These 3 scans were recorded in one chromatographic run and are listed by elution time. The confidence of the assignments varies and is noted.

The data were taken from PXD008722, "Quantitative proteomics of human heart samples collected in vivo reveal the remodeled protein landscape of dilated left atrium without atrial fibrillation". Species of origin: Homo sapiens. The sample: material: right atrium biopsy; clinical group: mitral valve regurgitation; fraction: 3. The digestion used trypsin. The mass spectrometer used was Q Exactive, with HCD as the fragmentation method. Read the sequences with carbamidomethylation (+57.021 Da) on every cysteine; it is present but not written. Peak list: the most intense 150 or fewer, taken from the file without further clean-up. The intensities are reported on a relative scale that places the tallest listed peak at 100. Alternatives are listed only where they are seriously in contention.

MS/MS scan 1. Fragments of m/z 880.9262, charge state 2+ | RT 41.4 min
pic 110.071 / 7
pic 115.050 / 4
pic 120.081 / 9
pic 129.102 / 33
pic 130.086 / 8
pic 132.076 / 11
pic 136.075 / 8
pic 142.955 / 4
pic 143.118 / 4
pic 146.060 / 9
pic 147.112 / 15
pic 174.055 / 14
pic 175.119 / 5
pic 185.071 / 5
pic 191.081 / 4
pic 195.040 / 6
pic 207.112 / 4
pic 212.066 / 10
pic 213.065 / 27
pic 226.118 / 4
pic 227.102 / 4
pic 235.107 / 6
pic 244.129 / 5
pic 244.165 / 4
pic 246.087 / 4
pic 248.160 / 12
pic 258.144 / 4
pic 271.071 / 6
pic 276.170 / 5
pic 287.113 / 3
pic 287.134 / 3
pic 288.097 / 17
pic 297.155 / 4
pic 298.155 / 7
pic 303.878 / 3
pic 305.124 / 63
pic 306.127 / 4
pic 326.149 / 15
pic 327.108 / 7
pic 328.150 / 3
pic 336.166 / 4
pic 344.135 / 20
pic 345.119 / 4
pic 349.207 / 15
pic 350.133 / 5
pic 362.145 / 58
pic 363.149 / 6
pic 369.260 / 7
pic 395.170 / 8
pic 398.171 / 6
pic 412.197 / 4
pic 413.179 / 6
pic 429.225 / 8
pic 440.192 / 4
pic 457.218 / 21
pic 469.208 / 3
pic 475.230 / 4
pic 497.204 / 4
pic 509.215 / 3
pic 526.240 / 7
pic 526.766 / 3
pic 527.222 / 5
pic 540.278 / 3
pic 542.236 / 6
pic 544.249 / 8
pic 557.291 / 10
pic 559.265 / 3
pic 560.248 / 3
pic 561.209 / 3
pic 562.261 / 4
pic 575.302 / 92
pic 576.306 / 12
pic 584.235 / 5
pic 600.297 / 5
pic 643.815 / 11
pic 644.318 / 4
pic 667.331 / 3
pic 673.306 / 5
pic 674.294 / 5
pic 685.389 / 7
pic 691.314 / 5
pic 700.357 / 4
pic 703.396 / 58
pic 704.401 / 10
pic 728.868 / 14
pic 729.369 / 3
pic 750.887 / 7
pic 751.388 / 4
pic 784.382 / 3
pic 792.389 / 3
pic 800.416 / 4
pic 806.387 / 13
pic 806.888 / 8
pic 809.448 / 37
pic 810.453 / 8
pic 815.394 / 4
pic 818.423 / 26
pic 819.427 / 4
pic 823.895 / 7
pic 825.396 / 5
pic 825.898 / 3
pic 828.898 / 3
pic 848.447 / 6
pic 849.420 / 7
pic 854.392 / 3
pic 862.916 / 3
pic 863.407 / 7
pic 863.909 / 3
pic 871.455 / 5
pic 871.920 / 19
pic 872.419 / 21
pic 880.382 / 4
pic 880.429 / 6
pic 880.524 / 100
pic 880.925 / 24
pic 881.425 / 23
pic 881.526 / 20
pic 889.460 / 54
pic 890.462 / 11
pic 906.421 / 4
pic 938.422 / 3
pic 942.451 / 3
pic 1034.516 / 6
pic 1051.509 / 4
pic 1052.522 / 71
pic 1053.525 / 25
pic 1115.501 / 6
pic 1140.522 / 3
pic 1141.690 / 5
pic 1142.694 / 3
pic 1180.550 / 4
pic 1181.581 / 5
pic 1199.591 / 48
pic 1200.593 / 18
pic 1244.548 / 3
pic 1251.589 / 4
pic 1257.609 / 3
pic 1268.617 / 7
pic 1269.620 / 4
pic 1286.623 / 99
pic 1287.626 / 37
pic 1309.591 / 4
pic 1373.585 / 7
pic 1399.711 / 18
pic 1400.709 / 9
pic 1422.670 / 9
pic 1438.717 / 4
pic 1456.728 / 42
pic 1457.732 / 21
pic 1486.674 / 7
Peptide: NW(+3.99)GLSFYADKPETTK
Certainty: 0.90
Calculated mass: 1759.8417 Da | Intensity explained: 67% | Backbone bonds with an ion: 12 of 14 | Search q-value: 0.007 | Measured neutral mass: 1759.838 Da | Order not shown by the fragments: N1-W2, P11-E12
Fragment annotation: Imm-F 120.081; y1-H2O 129.102; y1-NH3 130.086; Imm-Y 136.075; y1 147.112; internal SF-CO 207.112; internal PE 227.102; internal SF 235.107; internal DK 244.129; y2 248.160; internal GLS 258.144; b2-H2O 287.113; b2-NH3 288.097; b2 305.124; b2 iso1 306.127; internal PET 328.150; b3-H2O 344.135; b3-NH3 345.119; y3 349.207; internal YAD 350.133; b3 362.145; b3 iso1 363.149; internal SFY 398.171; b4-H2O 457.218; internal SFYA 469.208; b4 475.230; internal FYAD 497.204; y9 2+ 526.766; b5-H2O 544.249; y5-H2O 557.291; b5 562.261; y5 575.302; y5 iso1 576.306; y10 2+ 600.297; y11 2+ 643.815; y11 2+ iso1 644.318; y6-H2O 685.389; b6-H2O 691.314; y12 2+ 700.357; y6 703.396; y6 iso1 704.401; y13 2+ 728.868; y13 2+ iso1 729.369; y7-H2O 800.416; y14-NH3 2+ 815.394; y7 818.423; y7 iso1 819.427; y8-H2O 871.455; parent-H2O 2+ 871.920; parent-H2O 2+ iso1 872.419; parent 2+ 880.925; parent 2+ iso1 881.425; y8 889.460; y8 iso1 890.462; y9-H2O 1034.516; y9 1052.522; y9 iso1 1053.525; y10-H2O 1181.581; y10 1199.591; y10 iso1 1200.593; y11-H2O 1268.617; y11-H2O iso1 1269.620; y11 1286.623; y11 iso1 1287.626; y12 1399.711; y12 iso1 1400.709; y13-H2O 1438.717; y13 1456.728; y13 iso1 1457.732

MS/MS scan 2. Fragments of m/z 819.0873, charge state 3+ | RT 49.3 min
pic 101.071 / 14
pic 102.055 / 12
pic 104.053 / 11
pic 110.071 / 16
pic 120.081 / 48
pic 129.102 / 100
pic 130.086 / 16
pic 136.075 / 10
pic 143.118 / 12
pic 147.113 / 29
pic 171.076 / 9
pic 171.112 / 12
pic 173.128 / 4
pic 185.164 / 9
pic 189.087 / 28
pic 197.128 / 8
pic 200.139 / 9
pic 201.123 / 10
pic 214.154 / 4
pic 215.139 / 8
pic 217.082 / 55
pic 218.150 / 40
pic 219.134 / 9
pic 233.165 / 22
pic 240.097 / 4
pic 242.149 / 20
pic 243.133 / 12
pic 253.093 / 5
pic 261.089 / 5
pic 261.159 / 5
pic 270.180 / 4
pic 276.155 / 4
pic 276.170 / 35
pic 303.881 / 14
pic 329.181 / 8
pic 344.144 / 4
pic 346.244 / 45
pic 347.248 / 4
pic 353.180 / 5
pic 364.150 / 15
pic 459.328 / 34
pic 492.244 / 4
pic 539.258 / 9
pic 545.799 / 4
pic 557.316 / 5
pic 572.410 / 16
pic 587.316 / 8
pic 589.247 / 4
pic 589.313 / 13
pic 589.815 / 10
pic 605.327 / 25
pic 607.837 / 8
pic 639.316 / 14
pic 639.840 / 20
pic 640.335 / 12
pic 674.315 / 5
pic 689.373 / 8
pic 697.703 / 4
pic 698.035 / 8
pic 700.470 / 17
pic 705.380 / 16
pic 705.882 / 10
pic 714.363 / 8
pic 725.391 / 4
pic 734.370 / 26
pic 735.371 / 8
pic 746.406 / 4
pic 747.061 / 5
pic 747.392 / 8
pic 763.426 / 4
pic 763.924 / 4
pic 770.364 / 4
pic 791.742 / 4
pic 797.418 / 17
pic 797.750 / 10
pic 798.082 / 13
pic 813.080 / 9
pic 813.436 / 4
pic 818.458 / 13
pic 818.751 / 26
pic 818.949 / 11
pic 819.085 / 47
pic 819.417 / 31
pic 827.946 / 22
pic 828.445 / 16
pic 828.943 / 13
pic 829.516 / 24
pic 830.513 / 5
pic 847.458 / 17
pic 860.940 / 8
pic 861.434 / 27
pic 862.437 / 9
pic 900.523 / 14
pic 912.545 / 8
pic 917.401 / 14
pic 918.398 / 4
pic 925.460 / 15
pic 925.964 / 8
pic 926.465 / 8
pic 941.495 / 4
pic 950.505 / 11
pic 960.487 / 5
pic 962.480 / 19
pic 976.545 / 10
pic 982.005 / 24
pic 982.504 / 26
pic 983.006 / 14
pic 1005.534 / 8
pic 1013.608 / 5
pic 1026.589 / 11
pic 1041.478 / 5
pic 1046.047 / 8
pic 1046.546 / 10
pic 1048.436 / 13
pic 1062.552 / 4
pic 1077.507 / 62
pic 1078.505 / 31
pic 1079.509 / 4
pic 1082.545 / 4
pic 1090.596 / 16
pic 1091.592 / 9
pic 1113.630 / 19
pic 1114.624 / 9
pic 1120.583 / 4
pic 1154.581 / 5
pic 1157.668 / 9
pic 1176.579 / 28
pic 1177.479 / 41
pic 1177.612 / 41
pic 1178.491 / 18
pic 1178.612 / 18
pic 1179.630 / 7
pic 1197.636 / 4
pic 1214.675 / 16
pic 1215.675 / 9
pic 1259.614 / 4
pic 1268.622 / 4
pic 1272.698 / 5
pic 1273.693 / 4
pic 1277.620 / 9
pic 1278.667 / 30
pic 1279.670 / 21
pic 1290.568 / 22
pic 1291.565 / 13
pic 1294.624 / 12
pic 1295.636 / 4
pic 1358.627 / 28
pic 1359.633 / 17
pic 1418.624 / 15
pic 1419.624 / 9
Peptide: SEFKLELDDVTSNM(+15.99)EQIIKAK as its M+1 isotope
Certainty: 0.99
Calculated mass: 2453.2360 Da | Intensity explained: 70% | Backbone bonds with an ion: 19 of 20 | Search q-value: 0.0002 | Measured neutral mass: 2454.240 Da (M+1 peak) | Order not shown by the fragments: S1-E2
Fragment annotation: Imm-Q 101.071; Imm-E 102.055; Imm-M 104.053; Imm-F 120.081; y1-H2O 129.102; y1-NH3 130.086; y1 147.113; a2 189.087; y2-H2O 200.139; y2-NH3 201.123; internal QI-CO 214.154; internal LE-CO 215.139; b2 217.082; y2 218.150; internal QI 242.149; internal LE 243.133; internal FK 276.170; internal LDD 344.144; y3 346.244; y3 iso1 347.248; b3 364.150; y4 459.328; b4 492.244; b9 2+ 539.258; y9 2+ 545.799; y10-CH4SO 2+ 557.316; y5 572.410; b5-H2O 587.316; y10 2+ 589.313; y10 2+ iso1 589.815; b5 605.327; y11-CH4SO 2+ 607.837; b11 2+ 639.316; y11 2+ 639.840; b12-NH3 2+ 674.315; y12 2+ 689.373; y18 3+ 697.703; y18 3+ iso1 698.035; y6 700.470; b6 734.370; b6 iso1 735.371; parent-CH4SO 3+ 797.418; parent-CH4SO 3+ iso1 797.750; parent-CH4SO 3+ iso2 798.082; parent-NH3 3+ 813.080; parent 3+ 818.751; parent 3+ iso1 819.085; parent 3+ iso2 819.417; y15-CH4SO 2+ 828.943; y7 829.516; y7 iso1 830.513; b7 847.458; y15 2+ 860.940; y15 2+ iso1 861.434; y8-CH4SO 912.545; y16 2+ 925.460; y16 2+ iso1 925.964; y16 2+ iso2 926.465; b8 962.480; y8 976.545; y17 2+ 982.005; y17 2+ iso1 982.504; y17 2+ iso2 983.006; y9-CH4SO 1026.589; y18 2+ 1046.047; y18 2+ iso1 1046.546; b9 1077.507; b9 iso1 1078.505; b9 iso2 1079.509; y9 1090.596; y9 iso1 1091.592; y10-CH4SO 1113.630; y10-CH4SO iso1 1114.624; b20 2+ 1154.581; b10 1176.579; y10 1177.612; y10 iso1 1178.612; y11-CH4SO 1214.675; y11-CH4SO iso1 1215.675; b11-H2O 1259.614; b11 1277.620; y11 1278.667; y11 iso1 1279.670

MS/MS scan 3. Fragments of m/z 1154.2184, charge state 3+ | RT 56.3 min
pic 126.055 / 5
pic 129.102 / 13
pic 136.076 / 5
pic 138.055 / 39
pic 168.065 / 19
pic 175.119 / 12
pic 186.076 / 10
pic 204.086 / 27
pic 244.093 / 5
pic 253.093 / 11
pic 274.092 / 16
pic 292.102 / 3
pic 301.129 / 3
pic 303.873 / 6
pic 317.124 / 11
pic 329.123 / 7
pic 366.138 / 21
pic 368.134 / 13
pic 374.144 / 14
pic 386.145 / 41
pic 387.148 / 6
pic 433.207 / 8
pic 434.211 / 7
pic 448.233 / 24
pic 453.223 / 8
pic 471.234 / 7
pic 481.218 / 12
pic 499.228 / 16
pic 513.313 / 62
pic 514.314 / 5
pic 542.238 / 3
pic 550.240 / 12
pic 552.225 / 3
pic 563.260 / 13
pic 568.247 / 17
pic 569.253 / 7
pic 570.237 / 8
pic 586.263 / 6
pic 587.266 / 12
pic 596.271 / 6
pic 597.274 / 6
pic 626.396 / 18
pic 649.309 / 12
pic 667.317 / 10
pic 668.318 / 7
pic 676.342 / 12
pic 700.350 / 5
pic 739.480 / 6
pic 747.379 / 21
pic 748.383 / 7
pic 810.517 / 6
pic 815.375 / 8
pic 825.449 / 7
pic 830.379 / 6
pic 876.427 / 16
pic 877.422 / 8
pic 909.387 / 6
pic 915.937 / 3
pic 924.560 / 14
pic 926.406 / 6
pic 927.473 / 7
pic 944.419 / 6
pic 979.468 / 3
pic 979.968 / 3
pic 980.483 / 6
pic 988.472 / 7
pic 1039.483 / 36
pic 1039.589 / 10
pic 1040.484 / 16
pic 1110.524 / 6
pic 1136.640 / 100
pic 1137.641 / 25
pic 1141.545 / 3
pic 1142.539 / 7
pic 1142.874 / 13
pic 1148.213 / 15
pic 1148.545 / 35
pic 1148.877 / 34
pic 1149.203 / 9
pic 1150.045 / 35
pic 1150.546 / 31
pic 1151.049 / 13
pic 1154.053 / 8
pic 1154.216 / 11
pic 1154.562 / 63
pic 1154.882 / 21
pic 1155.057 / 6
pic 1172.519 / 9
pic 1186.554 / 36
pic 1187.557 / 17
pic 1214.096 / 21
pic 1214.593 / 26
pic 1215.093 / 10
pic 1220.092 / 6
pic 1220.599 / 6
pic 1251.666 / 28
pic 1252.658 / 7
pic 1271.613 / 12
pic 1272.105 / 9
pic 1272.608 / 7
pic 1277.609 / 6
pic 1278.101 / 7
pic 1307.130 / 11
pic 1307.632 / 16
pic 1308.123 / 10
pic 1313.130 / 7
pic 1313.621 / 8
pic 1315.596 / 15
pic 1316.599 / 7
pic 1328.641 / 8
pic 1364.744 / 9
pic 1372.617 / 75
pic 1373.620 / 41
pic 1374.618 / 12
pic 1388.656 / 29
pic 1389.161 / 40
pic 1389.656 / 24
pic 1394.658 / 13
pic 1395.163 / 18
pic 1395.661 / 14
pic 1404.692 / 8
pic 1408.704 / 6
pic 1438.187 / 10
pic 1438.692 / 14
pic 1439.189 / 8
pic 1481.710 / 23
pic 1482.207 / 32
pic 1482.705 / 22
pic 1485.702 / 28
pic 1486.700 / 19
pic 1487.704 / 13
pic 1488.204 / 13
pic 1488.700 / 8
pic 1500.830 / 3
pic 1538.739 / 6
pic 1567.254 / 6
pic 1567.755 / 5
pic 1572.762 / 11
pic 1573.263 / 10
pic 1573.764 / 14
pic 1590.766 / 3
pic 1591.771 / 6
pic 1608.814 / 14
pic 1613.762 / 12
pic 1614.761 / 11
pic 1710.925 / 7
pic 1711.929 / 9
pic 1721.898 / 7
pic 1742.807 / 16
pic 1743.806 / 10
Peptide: (+27.99)-NWGLSVYADKPETTKEQLGEFYEALDCLR
Certainty: 0.80
Measured neutral mass: 3459.633 Da
Fragment annotation: Imm-Y 136.076; y1 175.119; a2 301.129; b2 329.123; b3-H2O 368.134; b3 386.145; b3 iso1 387.148; y3 448.233; a4 471.234; b4-H2O 481.218; b4 499.228; y4 563.260; b5-H2O 568.247; b5-H2O iso1 569.253; b5 586.263; b6-H2O 667.317; b6-H2O iso1 668.318; y5 676.342; y6 747.379; y6 iso1 748.383; b7-H2O 830.379; y7 876.427; b17-H2O 2+ 979.468; b17-H2O 2+ iso1 979.968; b17 2+ 988.472; y8 1039.483; y8 iso1 1040.484; parent-H2O 3+ 1148.213; parent-NH3 3+ 1148.545; parent-NH3 3+ iso1 1148.877; parent-NH3 3+ iso2 1149.203; y19 2+ 1150.045; y19 2+ iso1 1150.546; y19 2+ iso2 1151.049; parent 3+ 1154.216; y9 1186.554; y9 iso1 1187.557; y20 2+ 1214.096; y20 2+ iso1 1214.593; y20 2+ iso2 1215.093; y21 2+ 1271.613; y21 2+ iso1 1272.105; y21 2+ iso2 1272.608; y22 2+ 1307.130; y22 2+ iso1 1307.632; y22 2+ iso2 1308.123; y10 1315.596; y10 iso1 1316.599; y11 1372.617; y11 iso1 1373.620; y11 iso2 1374.618; b12 1388.656; b12 iso1 1389.656; y24 2+ 1438.187; y24 2+ iso1 1438.692; y24 2+ iso2 1439.189; y25 2+ 1481.710; y25 2+ iso1 1482.207; y25 2+ iso2 1482.705; y12 1485.702; y12 iso1 1486.700; y12 iso2 1487.704; y12 iso3 1488.700; y13 1613.762; y13 iso1 1614.761; y14 1742.807; y14 iso1 1743.806